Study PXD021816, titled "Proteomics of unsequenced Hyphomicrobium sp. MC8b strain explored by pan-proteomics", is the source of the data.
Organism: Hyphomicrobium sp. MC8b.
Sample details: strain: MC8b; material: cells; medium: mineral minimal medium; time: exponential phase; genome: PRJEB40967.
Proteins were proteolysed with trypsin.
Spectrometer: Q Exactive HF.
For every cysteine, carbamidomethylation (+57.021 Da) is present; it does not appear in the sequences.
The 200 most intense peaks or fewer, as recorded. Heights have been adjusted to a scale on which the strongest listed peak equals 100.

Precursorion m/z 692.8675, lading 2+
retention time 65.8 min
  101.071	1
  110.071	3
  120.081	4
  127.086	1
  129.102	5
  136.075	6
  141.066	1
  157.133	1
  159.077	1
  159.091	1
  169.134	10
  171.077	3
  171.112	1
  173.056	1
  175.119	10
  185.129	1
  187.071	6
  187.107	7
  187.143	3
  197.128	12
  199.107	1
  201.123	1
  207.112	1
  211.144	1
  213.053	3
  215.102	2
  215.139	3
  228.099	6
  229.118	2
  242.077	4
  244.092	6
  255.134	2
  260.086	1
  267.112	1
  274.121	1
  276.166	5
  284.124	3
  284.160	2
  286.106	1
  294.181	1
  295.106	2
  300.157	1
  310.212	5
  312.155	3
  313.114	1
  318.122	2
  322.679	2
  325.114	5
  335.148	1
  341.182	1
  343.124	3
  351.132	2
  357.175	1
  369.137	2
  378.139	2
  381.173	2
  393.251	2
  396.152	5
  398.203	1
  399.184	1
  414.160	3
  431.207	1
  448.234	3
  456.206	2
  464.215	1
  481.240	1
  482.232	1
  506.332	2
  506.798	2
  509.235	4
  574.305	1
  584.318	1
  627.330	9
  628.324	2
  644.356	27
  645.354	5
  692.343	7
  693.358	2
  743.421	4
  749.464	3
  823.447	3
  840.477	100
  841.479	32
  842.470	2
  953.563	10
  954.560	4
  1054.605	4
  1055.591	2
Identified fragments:
- a2, 159.08
- internal PV-CO, 169.13
- internal DG, 173.06
- y1, 175.12
- b2, 187.07
- internal PV, 197.13
- internal SI, 201.12
- internal IP, 211.14
- b3, 244.09
- internal LC, 274.12
- internal PVP, 294.18
- internal IPV, 310.21
- y2-NH3, 318.12
- y2, 335.15
- internal PVPV, 393.25
- b5-H2O, 414.16
- y3-NH3, 431.21
- y3, 448.23
- internal PVPVL, 506.33
- y5-NH3, 627.33
- y5, 644.36
- y5+i, 645.35
- y6, 743.42
- y7-NH3, 823.45
- y7, 840.48
- y7+i, 841.48
- y8, 953.56
- y8+i, 954.56
Candidate peptides: {"ADGTSIPVPVLCR": "good", "ADGSTIPVPVLCR": "speculative"}
Two adjacent residues could be the other way round.
Modifications: only the fixed ones
Chemical formula: C59H101N17O19S
Matched intensity: 65%
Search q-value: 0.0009
Order not fixed by the main ion series: A1-D2, T4-S5, P9-V10